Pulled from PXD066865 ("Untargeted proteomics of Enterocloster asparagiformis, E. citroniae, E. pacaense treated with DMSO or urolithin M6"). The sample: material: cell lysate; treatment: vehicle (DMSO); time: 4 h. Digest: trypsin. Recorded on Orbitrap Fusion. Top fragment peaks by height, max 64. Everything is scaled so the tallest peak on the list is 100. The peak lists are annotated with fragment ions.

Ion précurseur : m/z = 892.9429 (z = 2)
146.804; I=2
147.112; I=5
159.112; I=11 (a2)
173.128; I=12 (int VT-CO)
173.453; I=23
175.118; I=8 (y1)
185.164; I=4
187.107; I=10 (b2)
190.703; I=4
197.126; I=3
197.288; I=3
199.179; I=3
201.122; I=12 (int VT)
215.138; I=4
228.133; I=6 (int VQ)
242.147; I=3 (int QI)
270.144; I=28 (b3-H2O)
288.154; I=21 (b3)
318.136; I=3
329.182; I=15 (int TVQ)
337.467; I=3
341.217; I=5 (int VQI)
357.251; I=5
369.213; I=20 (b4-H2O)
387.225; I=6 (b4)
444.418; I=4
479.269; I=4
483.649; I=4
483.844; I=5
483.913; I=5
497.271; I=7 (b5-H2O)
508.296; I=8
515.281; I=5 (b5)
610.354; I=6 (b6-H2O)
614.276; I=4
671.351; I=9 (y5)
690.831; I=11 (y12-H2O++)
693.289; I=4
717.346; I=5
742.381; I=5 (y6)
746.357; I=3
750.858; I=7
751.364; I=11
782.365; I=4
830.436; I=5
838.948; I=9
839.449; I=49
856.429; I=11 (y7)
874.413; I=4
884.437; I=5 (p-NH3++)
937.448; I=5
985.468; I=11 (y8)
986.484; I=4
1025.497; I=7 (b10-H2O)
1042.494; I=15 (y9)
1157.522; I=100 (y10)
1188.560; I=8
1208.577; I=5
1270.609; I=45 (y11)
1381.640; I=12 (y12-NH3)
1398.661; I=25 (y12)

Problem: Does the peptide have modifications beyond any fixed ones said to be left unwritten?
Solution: Yes. The peptide carries the following: deamidation on N7.

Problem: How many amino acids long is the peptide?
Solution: 16 residues.

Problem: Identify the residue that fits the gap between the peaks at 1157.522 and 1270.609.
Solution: gap=113.087; residue=leucine or isoleucine (L/I); residue mass=113.084

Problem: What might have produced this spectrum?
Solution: SVTVQIN[Deamidated]GENAYGYLR
Estimated probability: 99%
Runners-up: none